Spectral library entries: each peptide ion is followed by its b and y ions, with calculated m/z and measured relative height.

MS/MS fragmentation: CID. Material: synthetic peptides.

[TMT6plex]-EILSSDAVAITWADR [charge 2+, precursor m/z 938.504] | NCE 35
1701.890 [0.171] [b14]
1586.863 [0.029] [b13]
1517.796 [0.186] [y14]
1515.826 [0.043] [b12]
1404.712 [0.414] [y13]
1329.746 [0.071] [b11]
1291.628 [0.371] [y12]
1228.699 [0.186] [b10]
1204.596 [0.271] [y11]
1117.564 [0.143] [y10]
1115.615 [0.286] [b9]
1044.578 [0.286] [b8]
1002.537 [0.657] [y9]
945.509 [0.200] [b7]
874.472 [1.000] [b6]
832.431 [0.457] [y7]
761.394 [0.314] [y6]
759.445 [0.086] [b5]
702.859 [0.029] [y13++]
672.413 [0.786] [b4]
648.310 [0.186] [y5]
646.318 [0.029] [y12++]
602.801 [0.143] [y11++]
585.381 [0.257] [b3]
559.285 [0.100] [y10++]
547.262 [0.043] [y4]
501.772 [0.014] [y9++]
472.297 [0.428] [b2]
416.719 [0.029] [y7++]
361.183 [0.043] [y3]
359.213 [0.286] [b1]

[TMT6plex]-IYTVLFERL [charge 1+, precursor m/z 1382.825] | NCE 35
1251.730 [0.720] [b8]
1095.629 [0.900] [b7]
1040.578 [0.060] [y8]
966.586 [0.610] [b6]
877.514 [0.060] [y7]
819.518 [1.000] [b5]
776.466 [0.060] [y6]
706.434 [0.670] [b4]
677.398 [0.050] [y5]
607.365 [0.370] [b3]
564.314 [0.050] [y4]
506.318 [0.180] [b2]

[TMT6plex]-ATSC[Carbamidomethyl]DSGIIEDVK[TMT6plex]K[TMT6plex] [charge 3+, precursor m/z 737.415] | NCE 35
1477.704 [0.010] [b12]
1446.893 [0.020] [y9]
1378.636 [0.280] [b11]
1359.861 [0.010] [y8]
1263.609 [0.070] [b10]
1189.756 [0.080] [y6]
1134.566 [0.080] [b9]
1076.672 [0.100] [y5]
1021.482 [0.220] [b8]
955.519 [0.420] [y13++]
947.629 [0.130] [y4]
917.985 [0.250] [b13++]
908.398 [0.200] [b7]
904.995 [0.150] [y12++]
861.479 [0.070] [y11++]
851.377 [0.060] [b6]
832.602 [0.100] [y3]
781.464 [0.080] [y10++]
764.345 [0.520] [b5]
723.950 [0.780] [y9++]
680.434 [0.090] [y8++]
651.924 [0.030] [y7++]
649.318 [0.040] [b4]
595.381 [0.240] [y6++]
538.839 [0.090] [y5++]
489.287 [0.060] [b3]
474.318 [0.230] [y4++]
416.805 [1.000] [y3++]
402.255 [0.060] [b2]
376.276 [0.230] [y1]
367.270 [0.040] [y2++]
301.207 [0.070] [b1]

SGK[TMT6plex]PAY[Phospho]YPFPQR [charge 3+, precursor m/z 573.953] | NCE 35
1076.502 [0.020] [b7]
1050.444 [0.060] [y7]
913.438 [0.030] [b6]
807.415 [0.100] [y6]
773.371 [0.030] [b11++]
670.409 [0.010] [b5]
660.815 [0.190] [b9++]
644.352 [0.340] [y5]
609.771 [1.000] [y9++]
587.281 [0.050] [b8++]
561.244 [0.020] [y8++]
547.299 [0.080] [y4]
538.754 [0.510] [b7++]
525.726 [0.080] [y7++]
502.319 [0.520] [b3]
457.223 [0.240] [b6++]
404.211 [0.040] [y6++]
400.230 [0.170] [y3]
335.708 [0.090] [b5++]
322.679 [0.050] [y5++]
175.119 [0.010] [y1]

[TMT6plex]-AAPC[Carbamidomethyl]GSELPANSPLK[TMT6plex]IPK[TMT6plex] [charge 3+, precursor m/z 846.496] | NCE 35
1909.152 [0.030] [y14]
1765.099 [0.020] [y12]
1594.810 [0.030] [b14]
1522.972 [0.200] [y10]
1425.919 [0.020] [y9]
1384.673 [0.120] [b12]
1354.882 [0.030] [y8]
1297.641 [0.080] [b11]
1240.839 [0.070] [y7]
1183.598 [0.140] [b10]
1153.807 [0.270] [y6]
1119.140 [0.220] [y17++]
1083.621 [0.770] [y16++]
1081.606 [0.020] [b17++]
1056.755 [0.040] [y5]
1035.095 [0.060] [y15++]
1033.079 [0.960] [b16++]
1015.508 [0.550] [b8]
976.537 [0.430] [b15++]
955.080 [0.060] [y14++]
943.670 [0.100] [y4]
926.569 [0.060] [y13++]
902.424 [0.270] [b7]
883.053 [0.050] [y12++]
818.532 [0.160] [y11++]
773.381 [0.080] [b6]
761.990 [1.000] [y10++]
713.463 [0.030] [y9++]
686.349 [0.070] [b5]
677.945 [0.140] [y8++]
629.328 [0.040] [b4]
620.923 [0.280] [y7++]
586.413 [0.200] [y3]
577.407 [0.450] [y6++]
528.881 [0.020] [y5++]
473.328 [0.820] [y2]
472.339 [0.160] [y4++]
376.276 [0.130] [y1]
372.244 [0.370] [b2]
301.207 [0.160] [b1]

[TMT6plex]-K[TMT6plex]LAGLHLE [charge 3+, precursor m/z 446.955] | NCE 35
941.655 [0.010] [b5]
596.403 [0.030] [b7++]
539.860 [1.000] [b6++]
471.331 [0.320] [b5++]
414.789 [0.060] [b4++]
398.203 [0.240] [y3]
350.760 [0.100] [b2++]
261.145 [0.090] [y2]
148.060 [0.020] [y1]

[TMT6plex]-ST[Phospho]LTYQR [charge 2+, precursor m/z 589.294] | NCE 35
1003.470 [0.090] [b6]
875.411 [0.020] [b5]
712.348 [0.030] [b4]
680.373 [1.000] [y5]
611.300 [0.020] [b3]
567.289 [0.220] [y4]
498.216 [0.190] [b2]
466.241 [0.180] [y3]
431.197 [0.010] [y6++]
317.202 [0.020] [b1]
303.178 [0.050] [y2]
175.119 [0.040] [y1]

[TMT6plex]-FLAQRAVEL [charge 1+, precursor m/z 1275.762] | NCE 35
1144.668 [1.000] [b8]
1015.625 [0.120] [b7]
916.557 [0.060] [b6]
899.531 [0.350] [y8]
845.519 [0.220] [b5]
786.447 [0.050] [y7]
715.410 [0.020] [y6]
689.418 [0.160] [b4]
587.351 [0.030] [y5]
561.360 [0.130] [b3]
490.323 [0.120] [b2]
377.239 [0.040] [b1]

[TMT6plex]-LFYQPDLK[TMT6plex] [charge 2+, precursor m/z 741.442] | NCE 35
1139.630 [0.340] [y7]
1106.608 [0.080] [b7]
993.524 [0.870] [b6]
992.561 [0.290] [y6]
878.497 [0.010] [b5]
829.498 [0.110] [y5]
781.445 [0.650] [b4]
701.440 [0.820] [y4]
653.386 [0.260] [b3]
604.387 [0.060] [y3]
570.319 [0.010] [y7++]
490.323 [0.410] [b2]
489.360 [1.000] [y2]
376.276 [0.140] [y1]
343.254 [0.240] [b1]

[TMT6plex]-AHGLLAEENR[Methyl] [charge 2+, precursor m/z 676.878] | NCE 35
1164.621 [0.170] [b9]
1052.548 [0.560] [y9]
1050.578 [1.000] [b8]
921.536 [0.390] [b7]
915.489 [0.450] [y8]
858.468 [0.120] [y7]
792.493 [0.230] [b6]
745.384 [0.250] [y6]
721.456 [0.410] [b5]
632.300 [0.770] [y5]
608.372 [0.360] [b4]
582.814 [0.130] [b9++]
561.263 [0.140] [y4]
526.778 [0.120] [y9++]
525.793 [0.080] [b8++]
495.288 [0.210] [b3]
461.271 [0.170] [b7++]
458.248 [0.020] [y8++]
438.266 [0.230] [b2]
432.220 [0.240] [y3]
396.750 [0.080] [b6++]
373.196 [0.050] [y6++]
361.232 [0.100] [b5++]
303.178 [0.480] [y2]
301.207 [0.240] [b1]

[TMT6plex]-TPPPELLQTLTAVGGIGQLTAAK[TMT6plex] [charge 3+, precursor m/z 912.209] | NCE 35
1818.057 [0.147] [b16]
1647.952 [0.059] [b14]
1590.930 [0.529] [b13]
1491.862 [0.235] [b12]
1420.825 [0.235] [b11]
1319.777 [0.235] [b10]
1314.794 [0.029] [y12]
1243.757 [0.235] [y11]
1206.693 [0.088] [b9]
1202.704 [0.118] [y22++]
1144.689 [0.676] [y10]
1105.646 [0.176] [b8]
1087.667 [0.529] [y9]
1030.646 [0.206] [y8]
992.604 [0.088] [y18++]
977.587 [0.118] [b7]
936.062 [0.059] [y17++]
917.562 [0.617] [y7]
864.503 [0.206] [b6]
860.540 [0.676] [y6]
815.490 [0.176] [y15++]
764.967 [0.118] [y14++]
751.419 [0.118] [b5]
732.482 [0.441] [y5]
708.425 [0.059] [y13++]
622.376 [0.029] [b4]
619.398 [0.970] [y4]
572.848 [0.059] [y10++]
544.337 [0.059] [y9++]
518.350 [0.706] [y3]
515.827 [0.059] [y8++]
447.313 [1.000] [y2]
430.774 [0.029] [y6++]
376.276 [0.882] [y1]
331.218 [0.353] [b1]